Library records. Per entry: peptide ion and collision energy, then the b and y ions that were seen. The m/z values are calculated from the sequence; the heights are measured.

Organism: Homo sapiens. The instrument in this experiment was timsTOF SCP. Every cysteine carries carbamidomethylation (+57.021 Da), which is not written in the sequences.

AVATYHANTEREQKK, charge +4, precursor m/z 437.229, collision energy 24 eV
552.294/718 y9²⁺,
620.823/999 y10²⁺,
702.355/718 y11²⁺,
752.879/532 y12²⁺,
1032.543/323 y8

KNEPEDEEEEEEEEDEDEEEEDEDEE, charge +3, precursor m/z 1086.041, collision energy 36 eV
277.103/774 y2,
372.188/693 b3,
392.130/894 y3,
521.173/733 y4,
598.283/548 b5,
615.244/733 b10²⁺,
636.200/902 y5,
679.765/999 b11²⁺,
744.286/814 b12²⁺,
765.242/596 y6,
808.808/765 b13²⁺,
842.353/395 b7,
873.329/717 b14²⁺,
894.285/500 y7,
971.395/443 b8,
995.364/491 b16²⁺,
1023.327/483 y8,
1100.438/370 b9,
1117.399/596 b18²⁺,
1181.920/685 b19²⁺,
1246.441/580 b20²⁺,
1310.963/548 b21²⁺,
1511.466/508 y12,
1555.032/660 b25²⁺

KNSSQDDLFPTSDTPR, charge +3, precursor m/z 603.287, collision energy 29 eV
387.193/564 y7²⁺,
417.209/290 b4,
460.727/809 y8²⁺,
518.241/592 b9²⁺,
575.278/296 y5,
660.295/703 b6,
676.326/999 y6,
696.326/385 y12²⁺,
768.844/424 b14²⁺,
773.379/837 y7,
775.322/843 b7,
888.406/887 b8,
920.447/100 y8,
1035.474/352 b9

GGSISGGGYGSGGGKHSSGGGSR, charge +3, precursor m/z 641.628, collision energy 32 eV
202.082/794 b3,
402.198/267 b5,
433.215/677 y5,
516.241/639 b7,
520.247/540 y6,
565.768/707 y13²⁺,
594.279/999 y14²⁺,
607.279/459 y7,
675.811/496 y15²⁺,
702.319/397 b17²⁺,
704.322/906 y16²⁺,
732.832/838 y17²⁺,
744.338/310 y8,
761.343/348 y18²⁺,
804.859/987 y19²⁺,
861.401/416 y20²⁺,
904.917/472 y21²⁺,
1043.498/223 y12,
1187.551/502 y14

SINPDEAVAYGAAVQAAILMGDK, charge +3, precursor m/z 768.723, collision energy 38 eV
262.140/409 y2,
315.166/669 b3,
319.161/468 y3,
450.202/994 y4,
473.755/482 y9²⁺,
523.289/428 y10²⁺,
558.808/512 y11²⁺,
563.286/837 y5,
594.326/615 y12²⁺,
656.289/399 b6,
676.370/610 y6,
704.369/44 y14²⁺,
727.326/413 b7,
747.407/472 y7,
818.444/817 y8,
826.394/566 b8,
897.431/285 b9,
946.503/999 y9,
995.501/743 y20²⁺,
1045.571/521 y10,
1116.608/566 y11,
1117.516/285 b11,
1187.645/344 y12,
1188.553/546 b12,
1244.667/325 y13,
1259.590/212 b13

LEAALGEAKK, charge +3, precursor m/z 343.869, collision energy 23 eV
243.134/763 b2,
314.171/999 b3,
323.200/617 y6²⁺,
358.719/763 y7²⁺,
475.287/503 y4,
532.309/877 y5,
555.314/154 b6,
645.393/552 y6,
716.430/577 y7

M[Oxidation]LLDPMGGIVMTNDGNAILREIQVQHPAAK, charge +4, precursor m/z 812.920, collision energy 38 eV
261.127/879 b2,
374.211/353 b3,
375.716/760 y7²⁺,
386.240/607 y4,
489.238/653 b4,
523.299/280 y5,
586.291/386 b5,
651.357/520 y6,
695.402/60 y12²⁺,
717.331/999 b6,
750.426/67 y7,
787.462/620 y14²⁺,
831.374/433 b8,
844.484/873 y15²⁺,
872.995/607 y16²⁺,
878.484/626 y8,
944.458/286 b9,
987.529/506 y18²⁺,
1038.053/806 y19²⁺,
1043.526/300 b10,
1103.573/493 y20²⁺,
1153.108/780 y21²⁺,
1209.650/620 y22²⁺

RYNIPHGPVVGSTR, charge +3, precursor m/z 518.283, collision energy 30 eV
274.153/219 b4²⁺,
322.679/340 b5²⁺,
358.208/234 y7²⁺,
363.199/201 y3,
386.719/297 y8²⁺,
391.209/476 b6²⁺,
419.720/458 b7²⁺,
420.220/769 y4,
434.215/320 b3,
455.249/226 y9²⁺,
468.246/176 b8²⁺,
503.775/263 y10²⁺,
517.780/324 b9²⁺,
519.289/673 y5,
547.299/911 b4,
567.314/178 b10²⁺,
618.357/261 y6,
639.341/190 b12²⁺,
644.352/211 b5,
698.870/148 y13²⁺,
715.410/999 y7,
772.431/579 y8,
781.410/163 b6,
838.432/194 b7,
909.490/165 y9,
1006.543/54 y10

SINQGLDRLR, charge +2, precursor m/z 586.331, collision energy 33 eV
288.203/740 y2,
315.166/999 b3,
443.225/715 b4,
444.304/990 y3,
500.246/921 b5,
559.331/603 y4,
672.415/646 y5,
728.357/663 b7,
729.437/379 y6,
857.495/637 y7,
884.458/775 b8,
971.538/396 y8,
997.543/77 b9

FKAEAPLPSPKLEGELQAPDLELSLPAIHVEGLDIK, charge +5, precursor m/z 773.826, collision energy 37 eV
322.674/144 b6²⁺,
455.753/999 y8²⁺,
547.287/643 b5,
596.340/874 y11²⁺,
644.340/437 b6,
674.372/368 y6,
696.398/549 y13²⁺,
752.940/624 y14²⁺,
757.424/450 b7,
773.440/75 y7,
797.927/487 b15²⁺,
817.462/350 y15²⁺,
854.469/805 b16²⁺,
854.477/487 b8,
874.004/350 y16²⁺,
910.499/443 y8,
918.499/712 b17²⁺,
954.017/512 b18²⁺,
980.044/949 y18²⁺,
1023.583/287 y9,
1136.133/687 y21²⁺

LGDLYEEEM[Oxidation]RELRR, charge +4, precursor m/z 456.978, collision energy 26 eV
286.140/742 b3,
365.228/497 y5²⁺,
503.267/486 y7²⁺,
567.788/580 y8²⁺,
632.309/787 y9²⁺,
713.841/999 y10²⁺,
770.383/435 y11²⁺

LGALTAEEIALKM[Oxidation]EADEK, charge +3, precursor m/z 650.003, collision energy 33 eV
242.150/869 b3,
276.155/435 y2,
355.234/811 b4,
462.219/571 y4,
490.242/999 y8²⁺,
582.302/279 y10²⁺,
656.361/396 b7,
738.297/694 y6,
746.864/668 y13²⁺,
785.404/324 b8,
797.387/480 y14²⁺,
853.930/629 y15²⁺,
866.392/285 y7,
889.448/460 y16²⁺,
917.959/811 y17²⁺,
979.477/331 y8,
1050.514/415 y9,
1163.598/590 y10

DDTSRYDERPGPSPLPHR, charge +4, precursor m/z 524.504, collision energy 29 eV
310.187/162 y5²⁺,
312.178/87 y2,
409.231/999 y3,
522.315/92 y4,
569.742/173 b9²⁺,
575.242/12 b5,
619.367/145 y5,
646.779/16 b11²⁺,
695.305/46 b12²⁺,
706.399/54 y6,
738.305/62 b6,
738.821/339 b13²⁺,
853.332/122 b7,
860.474/134 y8,
957.526/83 y9